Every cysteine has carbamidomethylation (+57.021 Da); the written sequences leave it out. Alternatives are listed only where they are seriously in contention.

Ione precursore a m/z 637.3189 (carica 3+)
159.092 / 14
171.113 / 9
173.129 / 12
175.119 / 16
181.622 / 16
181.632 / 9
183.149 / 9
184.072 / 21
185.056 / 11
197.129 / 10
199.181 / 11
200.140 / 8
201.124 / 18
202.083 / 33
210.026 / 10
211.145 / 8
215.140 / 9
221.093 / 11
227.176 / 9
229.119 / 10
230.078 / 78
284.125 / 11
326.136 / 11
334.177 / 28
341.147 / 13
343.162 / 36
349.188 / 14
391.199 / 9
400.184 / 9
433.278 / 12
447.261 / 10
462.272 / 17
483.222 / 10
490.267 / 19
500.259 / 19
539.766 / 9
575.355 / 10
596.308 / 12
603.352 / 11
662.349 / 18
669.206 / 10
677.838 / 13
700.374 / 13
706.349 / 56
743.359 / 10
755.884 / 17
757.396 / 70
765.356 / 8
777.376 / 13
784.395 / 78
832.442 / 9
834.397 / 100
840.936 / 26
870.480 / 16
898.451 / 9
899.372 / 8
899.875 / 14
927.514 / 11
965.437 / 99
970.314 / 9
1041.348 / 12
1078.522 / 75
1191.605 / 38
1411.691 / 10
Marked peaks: 171.113: internal-LG | 199.181: internal-LL-CO | 200.140: internal-AK | 201.124: internal-DL-CO | 202.083: a2+ | 221.093: internal-GY | 227.176: internal-LL | 229.119: internal-DL | 230.078: b2+ | 326.136: b3-NH3+ | 334.177: internal-GYL | 343.162: b3+ | 400.184: b4+ | 433.278: y4+ | 447.261: internal-GYLL | 483.222: y9++ | 539.766: y10++ | 596.308: y11++ | 662.349: y6+ | 677.838: y12++ | 706.349: y13++ | 755.884: y14++ | 777.376: y7+ | 784.395: y15++ | 834.397: y8+ | 840.936: y16++ | 898.451: y17++ | 965.437: y9+ | 1078.522: y10+ | 1191.605: y11+ | 1411.691: y13+
Plausible peptides:
  NDLGVGYLLMGDNDSAKK, 0.98
Chemical formula: C81H132N22O29S | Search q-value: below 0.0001 | Neutral mass: 1908.935 Da | Order taken from the database: N13-D14, S15-K18

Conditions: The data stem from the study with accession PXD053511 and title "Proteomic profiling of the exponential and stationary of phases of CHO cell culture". The specimen is from Cricetulus griseus. The sample: strain: CHO-K1GS (non-antibody producing); material: cell pellet; medium: CD FortiCHO with 4 mM L-glutamine; treatment: cycloheximide before harvest; dose: 100 µg/ml for 5 min; time: 96 h (exponential phase). Digestion of the proteins employed trypsin. Instrument: Orbitrap Eclipse; fragmentation: HCD.